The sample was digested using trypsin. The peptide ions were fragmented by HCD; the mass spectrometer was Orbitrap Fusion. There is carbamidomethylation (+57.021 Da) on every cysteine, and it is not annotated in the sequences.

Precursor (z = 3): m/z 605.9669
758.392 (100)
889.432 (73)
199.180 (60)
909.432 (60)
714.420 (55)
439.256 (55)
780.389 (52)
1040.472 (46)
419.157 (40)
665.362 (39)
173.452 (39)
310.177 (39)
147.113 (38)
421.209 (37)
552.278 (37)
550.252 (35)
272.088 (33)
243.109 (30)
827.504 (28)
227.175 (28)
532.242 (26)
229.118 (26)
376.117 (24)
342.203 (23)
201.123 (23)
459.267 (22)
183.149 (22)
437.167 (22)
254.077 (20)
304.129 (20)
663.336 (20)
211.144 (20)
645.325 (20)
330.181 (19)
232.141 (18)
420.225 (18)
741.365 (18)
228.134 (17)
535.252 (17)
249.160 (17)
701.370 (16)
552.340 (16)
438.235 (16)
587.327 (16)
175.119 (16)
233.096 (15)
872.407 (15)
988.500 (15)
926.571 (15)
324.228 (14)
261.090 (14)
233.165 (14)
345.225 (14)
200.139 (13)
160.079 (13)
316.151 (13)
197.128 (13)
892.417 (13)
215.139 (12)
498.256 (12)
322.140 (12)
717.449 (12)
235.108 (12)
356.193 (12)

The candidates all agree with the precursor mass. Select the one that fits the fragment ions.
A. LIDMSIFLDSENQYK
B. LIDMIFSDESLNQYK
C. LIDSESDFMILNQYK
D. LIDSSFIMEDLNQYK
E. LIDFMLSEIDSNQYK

Choose D, LIDSSFIMEDLNQYK. b and y ion matches: 6 for A, 7 for B, 7 for C, 11 for D and 6 for E.

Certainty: almost certain, 99%
Interpreted peaks: 147.113 y1 | 199.180 a2 | 227.175 b2 | 304.129 int SSF-H2O | 310.177 y2 | 316.151 int IDS | 322.140 int SSF | 342.203 b3 | 356.193 int LNQ | 376.117 int MED | 420.225 y3-H2O | 421.209 y3-NH3 | 437.167 int DSSF | 438.235 y3 | 498.256 b5-H2O | 535.252 y4-NH3 | 552.278 y4 | 645.325 b6-H2O | 663.336 b6 | 665.362 y5 | 780.389 y6 | 909.432 y7 | 1040.472 y8